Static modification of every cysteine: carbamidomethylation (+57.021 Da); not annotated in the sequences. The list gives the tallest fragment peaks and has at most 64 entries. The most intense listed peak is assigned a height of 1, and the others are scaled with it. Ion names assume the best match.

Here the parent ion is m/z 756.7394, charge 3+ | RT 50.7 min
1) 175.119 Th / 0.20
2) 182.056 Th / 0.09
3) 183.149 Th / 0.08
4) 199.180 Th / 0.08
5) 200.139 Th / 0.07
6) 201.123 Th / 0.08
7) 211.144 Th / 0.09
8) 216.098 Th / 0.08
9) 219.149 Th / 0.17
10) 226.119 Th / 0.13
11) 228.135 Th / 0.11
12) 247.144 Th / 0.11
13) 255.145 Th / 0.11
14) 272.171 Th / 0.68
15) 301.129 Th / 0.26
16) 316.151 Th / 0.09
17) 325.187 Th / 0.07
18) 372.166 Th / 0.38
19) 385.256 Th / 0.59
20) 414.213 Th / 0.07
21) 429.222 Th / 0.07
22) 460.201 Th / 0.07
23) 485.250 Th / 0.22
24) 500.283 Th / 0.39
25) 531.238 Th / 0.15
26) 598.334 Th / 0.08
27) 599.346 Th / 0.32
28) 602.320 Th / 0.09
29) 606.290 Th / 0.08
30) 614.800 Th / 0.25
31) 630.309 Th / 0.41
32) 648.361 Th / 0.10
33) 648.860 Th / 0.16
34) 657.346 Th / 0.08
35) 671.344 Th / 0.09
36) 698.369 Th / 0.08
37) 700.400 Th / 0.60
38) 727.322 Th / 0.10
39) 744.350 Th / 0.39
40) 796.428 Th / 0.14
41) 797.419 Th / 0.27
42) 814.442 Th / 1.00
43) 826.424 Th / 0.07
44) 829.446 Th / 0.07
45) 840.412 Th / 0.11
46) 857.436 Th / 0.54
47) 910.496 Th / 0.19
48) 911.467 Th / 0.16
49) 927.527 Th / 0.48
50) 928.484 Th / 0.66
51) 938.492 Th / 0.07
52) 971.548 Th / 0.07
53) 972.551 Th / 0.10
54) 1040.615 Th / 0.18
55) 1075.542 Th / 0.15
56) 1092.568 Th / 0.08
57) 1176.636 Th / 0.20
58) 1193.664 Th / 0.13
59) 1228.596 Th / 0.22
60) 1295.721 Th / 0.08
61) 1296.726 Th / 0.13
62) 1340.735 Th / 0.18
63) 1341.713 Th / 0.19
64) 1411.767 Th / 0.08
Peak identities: 175.119 -> y1; 183.149 -> internal IP-CO; 200.139 -> internal NL-CO; 201.123 -> internal TV; 211.144 -> internal IP; 216.098 -> internal NT; 228.135 -> internal NL; 255.145 -> y2-NH3; 272.171 -> y2; 301.129 -> internal FH[+15.9949]; 316.151 -> internal TVD; 372.166 -> internal AFH[+15.9949]; 385.256 -> y3; 414.213 -> internal FH[+15.9949]I; 429.222 -> b8^2+; 460.201 -> b4; 485.250 -> internal LAFH[+15.9949]; 500.283 -> y4; 531.238 -> b5; 599.346 -> y5; 606.290 -> b11-NH3^2+; 614.800 -> b11^2+; 630.309 -> b6; 671.344 -> b12^2+; 700.400 -> y6; 727.322 -> b7-NH3; 744.350 -> b7; 796.428 -> y7-H2O; 797.419 -> y7-NH3; 814.442 -> y7; 826.424 -> b15-H2O^2+; 829.446 -> a8; 840.412 -> b8-NH3; 857.436 -> b8; 910.496 -> y8-NH3; 927.527 -> y8; 1040.615 -> y9; 1075.542 -> b10; 1176.636 -> y10-NH3; 1193.664 -> y10; 1228.596 -> b11; 1340.735 -> y11; 1411.767 -> y12
Top candidate: KSDEAVNLAFH[+15.9949]ILNTVDIPR 0.90
Formula: C100H162N28O32
Calculated monoisotopic mass: 2267.1910 Da
Backbone bonds with an ion: 16 of 19
Observed mass: 2267.196 Da

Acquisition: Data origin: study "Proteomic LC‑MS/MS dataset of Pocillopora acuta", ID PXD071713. Derived from Pocillopora acuta. Sample conditions: material: whole larvae (pool of 10); time: stage 4 settler. The protease used was trypsin. Instrument: Q Exactive HF (fragmentation by HCD).